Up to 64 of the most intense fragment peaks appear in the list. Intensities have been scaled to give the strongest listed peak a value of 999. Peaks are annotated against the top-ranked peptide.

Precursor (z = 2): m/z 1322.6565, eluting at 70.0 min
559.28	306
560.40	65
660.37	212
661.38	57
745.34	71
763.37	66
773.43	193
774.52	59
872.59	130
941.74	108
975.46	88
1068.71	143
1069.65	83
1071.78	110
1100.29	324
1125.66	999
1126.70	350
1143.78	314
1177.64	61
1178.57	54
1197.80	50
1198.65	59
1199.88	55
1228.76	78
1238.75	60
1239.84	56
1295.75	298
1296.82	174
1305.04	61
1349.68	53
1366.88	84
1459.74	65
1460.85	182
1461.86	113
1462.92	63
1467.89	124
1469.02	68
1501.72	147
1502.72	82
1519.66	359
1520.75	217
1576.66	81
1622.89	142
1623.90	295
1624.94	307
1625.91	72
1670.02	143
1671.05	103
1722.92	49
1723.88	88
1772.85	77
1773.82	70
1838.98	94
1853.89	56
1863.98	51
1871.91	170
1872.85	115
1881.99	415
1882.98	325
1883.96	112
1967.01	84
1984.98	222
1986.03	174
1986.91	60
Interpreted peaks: 559.28: y4, 660.37: y5 +T, 773.43: y6 +L, 872.59: y7 +V, 1068.71: y9 +PV, 1125.66: y10 +G, 1238.75: y11 +I, 1295.75: y12 +G, 1366.88: y13 +A, 1467.89: y14 +T, 1670.02: y16 +SD, 1881.99: y18 +PD, 941.74: y18++, 1071.78: y20++ +PY, 1100.29: y21++ +G, 1143.78: y22++ +S, 1228.76: y24++ +GI, 763.37: b8, 975.46: b10 +PD, 1177.64: b12 +SD, 1519.66: b16, 1576.66: b17 +G, 1772.85: b19 +PV, 1871.91: b20 +V, 1984.98: b21 +L, 1863.98: y18-H2O, 745.34: b8-H2O, 1501.72: b16-H2O, 1853.89: b20-H2O, 1967.01: b21-H2O, 560.40: y4 M+1, 661.38: y5 M+1, 774.52: y6 M+1, 1069.65: y9 M+1, 1126.70: y10 M+1, 1178.57: b12 M+1, 1239.84: y11 M+1, 1296.82: y12 M+1, 1469.02: y14 M+1, 1502.72: b16-H2O M+1, 1520.75: b16 M+1, 1671.05: y16 M+1, 1773.82: b19 M+1, 1872.85: b20 M+1, 1882.98: y18 M+1, 1986.03: b21 M+1
Peptide: MGGISGPYPDSDTAGIGPVVLTPEWK
Confidence in the match: confident, 99%
Mods: none; Elemental formula: C119H182N28O38S; Calculated mass: 2643.2891 Da; Precursor mass error: +3.6 ppm; Share of listed intensity explained: 80%; Neutral mass: 2643.298 Da

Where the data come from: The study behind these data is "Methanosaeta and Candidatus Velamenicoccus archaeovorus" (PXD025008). Experimental condition: run type: fraction series; organism: Methanosaeta and Candidatus Velamenicoccus archaeovorus (enrichment culture); material: cells; medium: methanogenic medium with limonene as carbon source; fraction: gel slice 10. Proteolysis: trypsin. Mass spectrometer LTQ Orbitrap Velos, fragmentation CID. Low-resolution MS/MS; allow 0.5 m/z on fragment masses.